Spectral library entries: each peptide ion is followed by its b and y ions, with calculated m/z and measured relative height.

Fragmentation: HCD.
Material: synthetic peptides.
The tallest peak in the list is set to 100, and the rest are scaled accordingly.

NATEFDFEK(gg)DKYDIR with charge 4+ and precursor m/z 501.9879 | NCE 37
175.119 ... 21 "y1"
186.087 ... 11 "b2"
283.650 ... 1 "y4++"
287.135 ... 2 "b3"
288.203 ... 100 "y2"
403.230 ... 16 "y3"
405.211 ... 2 "y6++"
416.178 ... 3 "b4"
443.226 ... 1 "y9+++"
526.280 ... 11 "y7++"
566.293 ... 16 "y4"
590.801 ... 6 "y8++"
664.336 ... 9 "y9++"
694.388 ... 2 "y5"
721.849 ... 8 "y10++"
795.383 ... 5 "y11++"
809.415 ... 4 "y6"
1051.553 ... 5 "y7"
1180.596 ... 3 "y8"

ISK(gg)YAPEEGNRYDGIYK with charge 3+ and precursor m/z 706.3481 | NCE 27
147.113 ... 6 "y1"
201.123 ... 5 "b2"
310.176 ... 11 "y2"
443.261 ... 9 "b3"
480.282 ... 11 "y4"
543.272 ... 4 "y9++"
606.325 ... 4 "b4"
607.794 ... 9 "y10++"
672.315 ... 4 "y11++"
677.362 ... 6 "b5"
720.841 ... 68 "y12++"
756.360 ... 63 "y13++"
819.381 ... 2 "b13++"
837.892 ... 100 "y14++"
847.892 ... 4 "b14++"
904.434 ... 4 "b15++"
958.961 ... 21 "y15++"
985.966 ... 3 "b16++"
1002.477 ... 34 "y16++"
1085.537 ... 2 "y9"
1440.675 ... 5 "y12"

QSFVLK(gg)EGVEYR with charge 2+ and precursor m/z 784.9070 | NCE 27
175.119 ... 11 "y1"
216.098 ... 14 "b2"
338.182 ... 24 "y2"
363.166 ... 24 "b3"
462.235 ... 15 "b4"
467.225 ... 20 "y3"
497.751 ... 12 "y7++"
554.293 ... 30 "y8++"
566.293 ... 8 "y4"
575.319 ... 6 "b5"
603.828 ... 9 "y9++"
623.315 ... 57 "y5"
677.362 ... 16 "y10++"
720.878 ... 6 "y11++"
752.357 ... 89 "y6"
817.457 ... 8 "b6"
946.499 ... 5 "b7"
994.495 ... 96 "y7"
1102.589 ... 3 "b9"
1107.579 ... 100 "y8"
1206.648 ... 32 "y9"
1353.716 ... 20 "y10"
1440.748 ... 2 "y11"

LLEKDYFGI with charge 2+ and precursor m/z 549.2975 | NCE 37
132.102 ... 95 "y1"
189.123 ... 100 "y2"
227.175 ... 54 "b2"
336.192 ... 14 "y3"
356.218 ... 7 "b3"
484.313 ... 6 "b4"
499.255 ... 3 "y4"
599.340 ... 28 "b5"
742.377 ... 29 "y6"
762.403 ... 20 "b6"
871.420 ... 36 "y7"
909.472 ... 3 "b7"
966.493 ... 7 "b8"
984.504 ... 15 "y8"

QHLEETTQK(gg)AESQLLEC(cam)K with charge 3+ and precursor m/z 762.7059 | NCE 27
147.113 ... 17 "y1"
266.125 ... 17 "b2"
307.143 ... 64 "y2"
379.209 ... 14 "b3"
436.186 ... 40 "y3"
549.270 ... 44 "y4"
605.297 ... 8 "b9++"
637.294 ... 7 "b5"
640.815 ... 6 "b10++"
660.335 ... 19 "y10++"
662.354 ... 24 "y5"
738.342 ... 14 "b6"
790.413 ... 24 "y6"
825.412 ... 11 "y13++"
839.389 ... 13 "b7"
877.445 ... 70 "y7"
925.966 ... 8 "b15++"
954.454 ... 19 "y15++"
967.448 ... 42 "b8"
990.487 ... 13 "b16++"
1006.487 ... 88 "y8"
1010.996 ... 23 "y16++"
1077.525 ... 100 "y9"
1079.526 ... 14 "y17++"
1319.662 ... 14 "y10"

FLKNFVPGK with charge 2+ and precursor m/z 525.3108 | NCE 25
147.113 ... 6 "y1"
204.134 ... 7 "y2"
261.160 ... 11 "b2"
301.187 ... 100 "y3"
389.255 ... 3 "b3"
395.235 ... 38 "y7++"
400.255 ... 6 "y4"
451.777 ... 12 "y8++"
503.298 ... 5 "b4"
547.324 ... 4 "y5"
650.366 ... 6 "b5"
661.367 ... 20 "y6"
749.434 ... 42 "b6"
789.462 ... 30 "y7"
846.487 ... 2 "b7"
902.546 ... 3 "y8"
903.509 ... 2 "b8"

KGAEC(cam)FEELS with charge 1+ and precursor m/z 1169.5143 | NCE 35
186.124 ... 6 "b2"
219.134 ... 3 "y2"
257.161 ... 24 "b3"
386.203 ... 57 "b4"
546.234 ... 56 "b5"
693.302 ... 62 "b6"
822.345 ... 86 "b7"
951.388 ... 100 "b8"
1064.472 ... 67 "b9"

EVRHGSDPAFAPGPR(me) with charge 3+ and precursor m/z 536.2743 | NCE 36
172.108 ... 2 "y3++"
189.135 ... 5 "y1"
220.634 ... 29 "y4++"
256.153 ... 1 "y5++"
261.643 ... 2 "b4++"
286.187 ... 5 "y2"
290.154 ... 4 "b5++"
333.670 ... 3 "b6++"
343.209 ... 16 "y3"
385.219 ... 7 "b3"
391.183 ... 68 "b7++"
413.732 ... 2 "y8++"
439.709 ... 41 "b8++"
440.262 ... 100 "y4"
475.228 ... 34 "b9++"
511.299 ... 41 "y5"
522.278 ... 4 "b4"
548.762 ... 5 "b10++"
579.300 ... 2 "b5"
658.367 ... 56 "y6"
666.332 ... 3 "b6"
689.852 ... 1 "y13++"
729.404 ... 16 "y7"
781.359 ... 81 "b7"
826.457 ... 22 "y8"
949.449 ... 22 "b9"
1096.517 ... 2 "b10"

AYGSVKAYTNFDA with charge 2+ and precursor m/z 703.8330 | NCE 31
205.082 ... 81 "y2"
235.108 ... 100 "b2"
292.129 ... 24 "b3"
352.150 ... 21 "y3"
379.161 ... 17 "b4"
471.240 ... 4 "b9++"
478.230 ... 5 "b5"
528.261 ... 4 "b10++"
601.796 ... 4 "b11++"
606.325 ... 29 "b6"
677.362 ... 31 "b7"
840.425 ... 43 "b8"
929.436 ... 17 "y8"
941.473 ... 26 "b9"
1028.505 ... 6 "y9"
1055.516 ... 55 "b10"
1115.537 ... 5 "y10"
1172.558 ... 22 "y11"
1202.584 ... 8 "b11"

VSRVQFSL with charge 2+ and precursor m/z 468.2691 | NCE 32
132.102 ... 49 "y1"
187.108 ... 3 "b2"
219.134 ... 56 "y2"
285.672 ... 13 "b5++"
343.209 ... 18 "b3"
359.206 ... 4 "b6++"
366.202 ... 4 "y3"
402.722 ... 8 "b7++"
442.277 ... 10 "b4"
570.336 ... 100 "b5"
717.404 ... 62 "b6"
749.430 ... 7 "y6"
804.436 ... 41 "b7"
836.462 ... 28 "y7"

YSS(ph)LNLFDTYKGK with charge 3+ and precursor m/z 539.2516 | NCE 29
147.113 ... 9 "y1"
204.134 ... 16 "y2"
298.674 ... 9 "y5++"
332.229 ... 16 "y3"
356.187 ... 9 "y6++"
429.721 ... 15 "y7++"
486.263 ... 5 "y8++"
495.293 ... 15 "y4"
543.285 ... 14 "y9++"
596.340 ... 35 "y5"
599.827 ... 10 "y10++"
645.228 ... 17 "b5"
711.367 ... 100 "y6"
758.312 ... 9 "b6"
858.436 ... 55 "y7"
971.520 ... 16 "y8"
1085.563 ... 14 "y9"

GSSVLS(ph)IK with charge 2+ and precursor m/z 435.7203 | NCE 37
145.061 ... 56 "b2"
147.113 ... 100 "y1"
232.093 ... 4 "b3"
260.197 ... 49 "y2"
270.643 ... 3 "y4++"
427.195 ... 20 "y3"
540.279 ... 10 "y4"
639.348 ... 6 "y5"
726.380 ... 5 "y6"